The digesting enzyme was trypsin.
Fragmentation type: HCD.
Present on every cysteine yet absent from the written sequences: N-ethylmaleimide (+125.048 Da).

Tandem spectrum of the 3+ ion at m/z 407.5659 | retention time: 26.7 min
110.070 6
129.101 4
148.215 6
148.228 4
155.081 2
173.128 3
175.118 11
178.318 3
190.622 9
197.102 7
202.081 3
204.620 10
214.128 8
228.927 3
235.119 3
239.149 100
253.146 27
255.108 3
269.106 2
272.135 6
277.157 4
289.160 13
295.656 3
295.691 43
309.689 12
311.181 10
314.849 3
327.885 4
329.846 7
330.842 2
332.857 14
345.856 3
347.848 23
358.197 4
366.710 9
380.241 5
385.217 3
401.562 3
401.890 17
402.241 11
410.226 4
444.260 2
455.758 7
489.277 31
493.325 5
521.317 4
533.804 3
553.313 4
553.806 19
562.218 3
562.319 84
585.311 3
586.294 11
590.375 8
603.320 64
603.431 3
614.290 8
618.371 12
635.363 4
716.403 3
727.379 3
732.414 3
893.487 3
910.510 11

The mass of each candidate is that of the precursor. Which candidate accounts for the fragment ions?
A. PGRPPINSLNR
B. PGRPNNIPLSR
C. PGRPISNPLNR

PGRPPINSLNR, choice A. How many b and y ions match? 19 for A, 8 for B and 12 for C.

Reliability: firm, 99%
Peaks accounted for: 562.319 = y10(2+); 603.320 = y5; 489.277 = y4; 253.146 = b5(2+); 553.806 = y10-NH3(2+); 401.890 = prec-NH3(3+); 289.160 = y2; 309.689 = b6(2+); 618.371 = b6; 586.294 = y5-NH3; 910.510 = y8; 402.241 = y3; 175.118 = y1; 311.181 = b3; 204.620 = b4(2+); 366.710 = b7(2+); 590.375 = a6; 214.128 = internal GR; 455.758 = y8(2+); 272.135 = y2-NH3; 410.226 = b8(2+); 553.313 = y10-H2O(2+); 358.197 = b7-NH3(2+); 202.081 = internal NS; 533.804 = y9(2+); 401.562 = prec-H2O(3+); 716.403 = y6; 732.414 = b7; 893.487 = y8-NH3; 385.217 = y3-NH3; 585.311 = y5-H2O; 155.081 = b2